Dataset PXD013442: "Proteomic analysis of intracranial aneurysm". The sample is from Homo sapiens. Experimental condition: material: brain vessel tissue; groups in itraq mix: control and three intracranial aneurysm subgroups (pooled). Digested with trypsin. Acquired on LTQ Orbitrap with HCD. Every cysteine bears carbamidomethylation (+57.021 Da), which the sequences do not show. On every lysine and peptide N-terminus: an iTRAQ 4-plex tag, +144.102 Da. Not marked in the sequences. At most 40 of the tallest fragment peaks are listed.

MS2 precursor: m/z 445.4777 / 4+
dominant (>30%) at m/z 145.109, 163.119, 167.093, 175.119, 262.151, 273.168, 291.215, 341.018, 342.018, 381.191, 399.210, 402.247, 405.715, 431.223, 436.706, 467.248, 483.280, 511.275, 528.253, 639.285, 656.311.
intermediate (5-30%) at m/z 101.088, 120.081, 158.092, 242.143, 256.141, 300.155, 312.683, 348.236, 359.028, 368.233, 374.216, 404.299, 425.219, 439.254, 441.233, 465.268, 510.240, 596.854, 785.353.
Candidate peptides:
- QTHLEGALEQEHSR	99%
Chemical formula: C71[13C]3H119N24[15N]O26; Theoretical neutral mass: 1777.8829 Da; Mass error: -0.7 ppm; Intensity explained: 54%; Bond coverage: 12 of 13; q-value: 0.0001; Stretches of unproven order: E5-G6
Assignments: y3 at 399.210, b6^2 at 405.715, b3 at 511.275, whole tag at 145.109, y1 at 175.119, y2 at 262.151, y4 at 528.253, b1 at 273.168, y5 at 656.311, a3 at 483.280, y5-NH3 at 639.285, b7^2 at 441.233, y1-NH3 at 158.092, y4-H2O at 510.240, b3^2 at 256.141, y6 at 785.353, int. LEG at 300.155, b4^2 at 312.683, b2 at 374.216